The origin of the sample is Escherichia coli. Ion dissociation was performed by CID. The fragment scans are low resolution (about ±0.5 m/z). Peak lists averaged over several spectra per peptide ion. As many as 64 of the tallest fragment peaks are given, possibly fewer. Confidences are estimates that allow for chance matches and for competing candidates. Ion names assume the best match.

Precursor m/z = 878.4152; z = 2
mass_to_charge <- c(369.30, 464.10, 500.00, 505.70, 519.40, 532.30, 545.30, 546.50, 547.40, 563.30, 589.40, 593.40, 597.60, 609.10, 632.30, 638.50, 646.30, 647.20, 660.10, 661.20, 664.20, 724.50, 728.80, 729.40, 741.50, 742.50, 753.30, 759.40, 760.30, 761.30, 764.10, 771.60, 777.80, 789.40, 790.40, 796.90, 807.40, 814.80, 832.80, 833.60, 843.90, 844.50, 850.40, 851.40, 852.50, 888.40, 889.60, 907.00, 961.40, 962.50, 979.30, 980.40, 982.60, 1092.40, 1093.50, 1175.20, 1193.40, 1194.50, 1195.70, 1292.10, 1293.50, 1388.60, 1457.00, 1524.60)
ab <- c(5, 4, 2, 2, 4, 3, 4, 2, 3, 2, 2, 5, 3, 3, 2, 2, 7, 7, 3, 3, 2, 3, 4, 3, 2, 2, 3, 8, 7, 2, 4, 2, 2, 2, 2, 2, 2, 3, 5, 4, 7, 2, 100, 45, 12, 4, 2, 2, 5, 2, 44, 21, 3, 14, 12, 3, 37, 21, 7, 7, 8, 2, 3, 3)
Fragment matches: 369.30: y3, 593.40: y5, 753.30: y6, 850.40: y7, 979.30: y8, 1092.40: y9, 1193.40: y10, 464.10: b5, 563.30: b6, 664.20: b7, 1524.60: b14, 961.40: y8-18, 545.30: b6-18, 646.30: b7-18, 759.40: b8-18, 888.40: b9-18, 851.40: y7+i, 889.60: b9-18+i, 962.50: y8-18+i, 980.40: y8+i, 1093.50: y9+i, 1194.50: y10+i
Sequence: GATAYVTLEPC[Carbamidomethyl]SHHGR (0.99)
Modifications: carbamidomethylation on C11
Chemical formula: C74H114N24O24S
Monoisotopic mass: 1754.8159 Da
Explained intensity: 70%
Source protein: Riboflavin biosynthesis protein RibD (ribD, P25539)
Position in protein: 65-80
Organism: Escherichia coli